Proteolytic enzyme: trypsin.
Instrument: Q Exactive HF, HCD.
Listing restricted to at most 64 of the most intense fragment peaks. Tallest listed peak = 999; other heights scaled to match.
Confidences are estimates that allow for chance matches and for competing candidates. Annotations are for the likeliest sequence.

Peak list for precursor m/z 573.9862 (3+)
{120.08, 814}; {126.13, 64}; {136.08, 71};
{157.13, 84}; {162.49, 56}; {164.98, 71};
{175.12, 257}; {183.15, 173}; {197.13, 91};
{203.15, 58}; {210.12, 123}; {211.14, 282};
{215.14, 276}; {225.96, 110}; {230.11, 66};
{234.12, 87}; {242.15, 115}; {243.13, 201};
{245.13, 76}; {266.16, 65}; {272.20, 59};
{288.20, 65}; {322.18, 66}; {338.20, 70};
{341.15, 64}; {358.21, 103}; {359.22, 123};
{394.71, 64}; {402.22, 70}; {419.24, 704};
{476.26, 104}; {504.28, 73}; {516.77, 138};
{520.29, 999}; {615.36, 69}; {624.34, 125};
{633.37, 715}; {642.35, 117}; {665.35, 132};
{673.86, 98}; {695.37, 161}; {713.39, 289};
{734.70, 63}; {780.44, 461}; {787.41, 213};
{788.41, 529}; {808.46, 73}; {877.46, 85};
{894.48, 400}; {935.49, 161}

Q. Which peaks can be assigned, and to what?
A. y(4) 520.29, F immonium 120.08, y(5) 633.37, y(3) 419.24, y(6) 780.44, y(7) 894.48, b(7) 713.39, a(2) 215.14, y(1) 175.12, b(2) 243.13, b(7)-H2O 695.37, b(6)-H2O 624.34, y(3) 2+ 210.12, b(6) 642.35, int(IQ) 242.15, y(12)-H2O 2+ 673.86, y(7)-NH3 877.46, int(PF) 245.13, b(8)-H2O 808.46, y(3)-NH3 402.22, b(3)-H2O 338.20, y(5)-H2O 615.36, y(2) 322.18, int(SAA) 230.11

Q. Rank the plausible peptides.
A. ELIQSAAINFLTPFR
Assignment confidence: 99%
Lower-ranked matches: -

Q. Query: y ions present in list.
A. y1, y2, y3, y4, y5, y6 and y7.

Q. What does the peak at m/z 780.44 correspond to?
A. m/z 780.44 represents y(6), namely the last 6 residues (FLTPFR), charge 1+.

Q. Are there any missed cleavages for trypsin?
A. None were missed.

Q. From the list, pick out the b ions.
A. b2, b6 and b7.